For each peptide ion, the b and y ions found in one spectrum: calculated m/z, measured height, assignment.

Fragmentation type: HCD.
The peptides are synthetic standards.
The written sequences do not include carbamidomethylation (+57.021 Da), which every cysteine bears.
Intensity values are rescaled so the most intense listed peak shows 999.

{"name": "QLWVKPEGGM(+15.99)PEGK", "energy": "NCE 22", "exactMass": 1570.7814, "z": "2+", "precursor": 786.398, "peaks": [[917.403, 999, "y9+"], [428.229, 497, "b3+"], [1045.498, 407, "y10+"], [665.827, 386, "y12++"], [527.298, 338, "b4+"], [430.230, 285, "y4+"], [722.369, 238, "y13++"], [242.150, 185, "b2+"], [1330.646, 166, "y12+"], [1144.567, 155, "y11+"], [1142.566, 142, "b10+"], [691.308, 98, "y7+"], [655.393, 82, "b5+"], [881.488, 82, "b7+"], [204.134, 82, "y2+"]]}

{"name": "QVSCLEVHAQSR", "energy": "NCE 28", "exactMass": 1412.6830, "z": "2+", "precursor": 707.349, "peaks": [[643.320, 999, "y11++"], [1186.563, 941, "y10+"], [598.306, 734, "y5+"], [826.417, 516, "y7+"], [593.785, 444, "y10++"], [697.374, 399, "y6+"], [461.247, 343, "y4+"], [939.501, 315, "y8+"], [228.134, 240, "b2+"], [262.151, 233, "y2+"], [1099.531, 105, "y9+"], [390.210, 90, "y3+"], [550.269, 57, "y9++"], [175.119, 43, "y1+"]]}

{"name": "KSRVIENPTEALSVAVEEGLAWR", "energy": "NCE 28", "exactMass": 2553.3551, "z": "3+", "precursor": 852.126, "peaks": [[1030.532, 999, "y9+"], [613.330, 933, "b11++"], [860.426, 748, "y7+"], [1216.632, 687, "y11+"], [959.495, 663, "y8+"], [175.119, 546, "y1+"], [713.388, 526, "b13++"], [731.383, 474, "y6+"], [577.812, 448, "b10++"], [669.872, 422, "b12++"], [602.341, 337, "y5+"], [798.441, 330, "b15++"], [827.473, 322, "b7+"], [1129.600, 256, "y10+"], [1213.637, 210, "y22++"], [361.198, 148, "y2+"], [432.235, 147, "y3+"]]}

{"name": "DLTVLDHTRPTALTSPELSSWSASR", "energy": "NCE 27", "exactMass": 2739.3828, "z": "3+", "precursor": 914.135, "peaks": [[1156.585, 999, "y21++"], [1119.543, 922, "y10+"], [1100.043, 815, "y20++"], [811.431, 805, "b15++"], [1206.575, 751, "y11+"], [560.275, 644, "y10++"], [1042.530, 644, "y19++"], [717.391, 513, "b13++"], [767.915, 475, "b14++"], [780.363, 446, "y7+"], [330.166, 431, "b3+"], [893.448, 395, "y8+"], [1206.119, 338, "y22++"], [974.000, 331, "y18++"], [1307.623, 331, "y12+"], [660.849, 319, "b12++"], [924.479, 308, "b17++"], [229.118, 305, "b2+"], [1256.643, 292, "y23++"], [693.331, 247, "y6+"], [981.021, 247, "b18++"], [429.234, 243, "b4+"], [923.476, 212, "y17++"], [794.404, 196, "b7+"], [895.452, 157, "b8+"], [1051.553, 154, "b9+"], [603.791, 148, "y11++"], [526.280, 123, "b9++"], [1621.854, 109, "b15+"], [420.220, 105, "y4+"], [542.318, 101, "b5+"], [1022.490, 101, "y9+"], [1024.537, 91, "b19++"], [175.119, 90, "y1+"], [845.426, 89, "y16++"], [606.299, 75, "y5+"], [625.330, 58, "b11++"], [657.345, 57, "b6+"], [1534.822, 55, "b14+"]]}

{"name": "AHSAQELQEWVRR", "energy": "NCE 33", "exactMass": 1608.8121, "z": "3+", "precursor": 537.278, "peaks": [[701.365, 999, "y11++"], [209.103, 324, "b2+"], [657.849, 215, "y10++"], [175.119, 52, "y1+"], [493.780, 51, "y7++"], [622.331, 45, "y9++"], [296.135, 33, "b3+"], [308.688, 23, "y4++"], [558.301, 21, "y8++"], [769.895, 18, "y12++"], [616.368, 16, "y4+"], [624.274, 14, "b6+"], [248.119, 10, "b5++"], [745.410, 8, "y5+"], [373.209, 7, "y5++"], [873.469, 7, "y6+"], [437.238, 6, "y6++"], [495.231, 6, "b5+"], [718.357, 6, "b12++"], [986.553, 5, "y7+"], [331.220, 5, "y2+"], [430.288, 5, "y3+"], [737.358, 4, "b7+"], [367.172, 4, "b4+"], [865.416, 2, "b8+"], [1115.596, 2, "y8+"]]}

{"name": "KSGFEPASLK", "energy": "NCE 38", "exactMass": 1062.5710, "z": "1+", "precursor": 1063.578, "peaks": [[515.319, 999, "y5+"], [347.229, 480, "y3+"], [147.113, 328, "y1+"], [549.267, 246, "b5+"], [260.197, 193, "y2+"], [418.266, 184, "y4+"], [216.134, 65, "b2+"], [935.483, 62, "y9+"], [917.473, 58, "b9+"], [420.224, 50, "b4+"], [273.156, 45, "b3+"], [717.357, 44, "b7+"], [644.361, 40, "y6+"], [804.389, 40, "b8+"]]}